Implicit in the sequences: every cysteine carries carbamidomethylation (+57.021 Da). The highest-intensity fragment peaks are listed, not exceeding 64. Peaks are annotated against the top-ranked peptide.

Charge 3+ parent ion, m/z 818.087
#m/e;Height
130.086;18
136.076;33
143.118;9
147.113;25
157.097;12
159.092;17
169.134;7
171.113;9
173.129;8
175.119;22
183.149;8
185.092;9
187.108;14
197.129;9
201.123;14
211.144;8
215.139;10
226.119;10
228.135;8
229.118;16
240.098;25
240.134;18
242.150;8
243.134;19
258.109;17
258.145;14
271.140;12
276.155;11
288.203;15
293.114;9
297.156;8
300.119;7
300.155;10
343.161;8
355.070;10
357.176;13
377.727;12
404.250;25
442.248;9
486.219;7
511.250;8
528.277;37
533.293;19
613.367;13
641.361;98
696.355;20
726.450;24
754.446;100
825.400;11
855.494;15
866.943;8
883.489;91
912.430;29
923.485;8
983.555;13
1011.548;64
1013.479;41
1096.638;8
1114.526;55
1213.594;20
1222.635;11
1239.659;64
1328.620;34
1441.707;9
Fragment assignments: 130.086 -> y(1)-NH3, 136.076 -> imm. Y, 147.113 -> y(1), 173.129 -> VT-CO internal, 201.123 -> VT internal, 215.139 -> IQ(+0.98)-CO internal, 229.118 -> LD internal, 240.098 -> EQ-H2O internal, 242.150 -> QL internal, 243.134 -> IQ(+0.98) internal, 258.109 -> EQ internal, 258.145 -> y(2)-H2O, 276.155 -> y(2), 293.114 -> EY internal, 357.176 -> QLD internal, 377.727 -> b(6)++, 404.250 -> y(3), 442.248 -> b(7)++, 486.219 -> EQLD internal, 511.250 -> b(4)-NH3, 528.277 -> b(4), 533.293 -> y(4), 613.367 -> a(5), 641.361 -> b(5), 696.355 -> y(5), 726.450 -> a(6), 754.446 -> b(6), 825.400 -> y(6), 855.494 -> a(7), 883.489 -> b(7), 912.430 -> y(7), 983.555 -> a(8), 1011.548 -> b(8), 1013.479 -> y(8), 1114.526 -> y(9), 1213.594 -> y(10), 1222.635 -> b(10)-NH3, 1239.659 -> b(10), 1328.620 -> y(11), 1441.707 -> y(12)
Ranked matches:
#1 RIQ(+0.98)EIIEQLDVTTSEYEKEK - 99%
Theoretical neutral mass: 2451.2381 Da
Matched intensity: 81%

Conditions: The origin of the sample is Homo sapiens. Sample details: clinical group: histologically normal; time: fetal; material: heart; extract: SDS-PAGE gel protein fractionation; method: gel fractionation, LTQ Orbitrap Velos; fraction: 14. Protein digestion was performed with trypsin. Fragmentation method: HCD.